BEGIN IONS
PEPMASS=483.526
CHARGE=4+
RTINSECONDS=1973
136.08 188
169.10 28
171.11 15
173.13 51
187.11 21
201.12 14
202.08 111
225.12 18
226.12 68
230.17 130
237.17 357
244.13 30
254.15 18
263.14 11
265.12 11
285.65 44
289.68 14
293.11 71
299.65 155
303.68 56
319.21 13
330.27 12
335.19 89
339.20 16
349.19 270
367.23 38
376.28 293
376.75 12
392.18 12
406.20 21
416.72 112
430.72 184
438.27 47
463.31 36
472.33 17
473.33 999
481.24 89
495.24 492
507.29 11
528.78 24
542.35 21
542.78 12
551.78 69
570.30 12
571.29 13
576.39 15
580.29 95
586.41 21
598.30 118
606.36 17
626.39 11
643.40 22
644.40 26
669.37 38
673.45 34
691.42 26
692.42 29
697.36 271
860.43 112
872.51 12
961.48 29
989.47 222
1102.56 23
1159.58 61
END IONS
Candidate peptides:
1. (tmt)-HAC(cam)VYELGVSLPK(tmt), 0.99
Chemical formula: C82[13C]8H145N19[15N]2O23S
Monoisotopic mass: 1930.0752 Da
Share of listed intensity explained: 84%
Bond coverage: 12 of 12
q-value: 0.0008
Stretches of unproven order: none
Interpreted peaks: y1 376.28, y2 473.33, y2²⁺ 237.17, y3 586.41, y4 673.45, b1 367.23, b2 438.27, b3 598.30, b3²⁺ 299.65, b4 697.36, b4²⁺ 349.19, b5 860.43, b5²⁺ 430.72, b6 989.47, b6²⁺ 495.24, b7 1102.56, b7²⁺ 551.78, b8 1159.58, b8²⁺ 580.29, b7-H2O²⁺ 542.78, b8-H2O²⁺ 571.29, a3 570.30, a4 669.37, a6 961.48, internal VS-H2O 169.10, internal LG 171.11, internal SL-CO 173.13, internal VS 187.11, internal SL 201.12, internal GVS-H2O 226.12, internal GVS 244.13, internal VY 263.14, internal YE-CO 265.12, internal YE 293.11, internal VYE 392.18, internal YEL 406.20, imm(Y) 136.08, tag ion 230.17

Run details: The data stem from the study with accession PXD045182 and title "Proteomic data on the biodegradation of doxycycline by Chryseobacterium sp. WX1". This one is from Chryseobacterium sp. P567. Sample conditions: strain: WX1; material: cells; time: 24 h; medium: doxycycline degradation medium. Digested with trypsin. The peptide ions were fragmented by HCD; the mass spectrometer was Orbitrap Exploris 480.